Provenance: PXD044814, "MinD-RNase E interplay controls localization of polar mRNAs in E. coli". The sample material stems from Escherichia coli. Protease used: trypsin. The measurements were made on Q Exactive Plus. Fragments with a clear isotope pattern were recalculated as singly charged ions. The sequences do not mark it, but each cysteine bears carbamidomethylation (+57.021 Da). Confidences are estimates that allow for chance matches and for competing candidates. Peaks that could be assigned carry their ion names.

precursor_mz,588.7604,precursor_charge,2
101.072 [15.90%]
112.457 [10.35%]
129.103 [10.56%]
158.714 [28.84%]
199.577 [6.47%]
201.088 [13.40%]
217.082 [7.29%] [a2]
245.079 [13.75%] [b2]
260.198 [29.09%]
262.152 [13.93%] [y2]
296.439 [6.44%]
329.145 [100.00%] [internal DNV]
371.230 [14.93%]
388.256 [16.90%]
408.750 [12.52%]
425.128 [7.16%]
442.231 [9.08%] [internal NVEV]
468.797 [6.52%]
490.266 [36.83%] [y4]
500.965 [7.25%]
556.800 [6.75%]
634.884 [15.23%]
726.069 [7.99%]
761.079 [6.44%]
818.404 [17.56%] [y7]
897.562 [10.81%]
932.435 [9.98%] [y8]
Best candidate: DENDNVEVSR (prob. 90%)
Mods: none; Molecular formula: C45H73N15O22; Calculated monoisotopic mass: 1175.5055 Da; Precursor mass error: +0.7 ppm; Bonds covered: 4 of 9; From protein: Serine--tRNA ligase (serS, P0A8L3); Neutral mass: 1175.506 Da; Stretches of unproven order: D1-E2, D4-V6, E7-V8, S9-R10